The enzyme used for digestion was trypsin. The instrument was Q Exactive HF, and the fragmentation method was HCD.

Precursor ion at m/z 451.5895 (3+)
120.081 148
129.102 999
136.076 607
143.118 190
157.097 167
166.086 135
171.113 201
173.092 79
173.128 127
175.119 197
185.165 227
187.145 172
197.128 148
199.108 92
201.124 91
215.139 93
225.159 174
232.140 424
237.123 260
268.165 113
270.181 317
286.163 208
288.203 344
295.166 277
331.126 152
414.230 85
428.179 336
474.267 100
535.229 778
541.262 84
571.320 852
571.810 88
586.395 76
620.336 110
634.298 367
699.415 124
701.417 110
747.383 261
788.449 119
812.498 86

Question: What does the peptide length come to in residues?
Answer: It contains 12 residues.

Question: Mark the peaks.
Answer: y1 175.119, y5++ 286.163, y2 288.203, int(TND) 331.126, int(PTND) 428.179, y4 474.267, b5 541.262, y5 571.320, y10++ 571.810, y11++ 620.336, y6 699.415, y7 812.498

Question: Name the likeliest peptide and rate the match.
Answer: IPTNDLKPGELR
Assignment confidence: high
Alternatives: none close

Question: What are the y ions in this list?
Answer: y1, y2, y4, y5, y6, y7, y10 and y11.

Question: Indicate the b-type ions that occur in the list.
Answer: b5.

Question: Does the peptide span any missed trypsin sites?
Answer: The peptide contains none.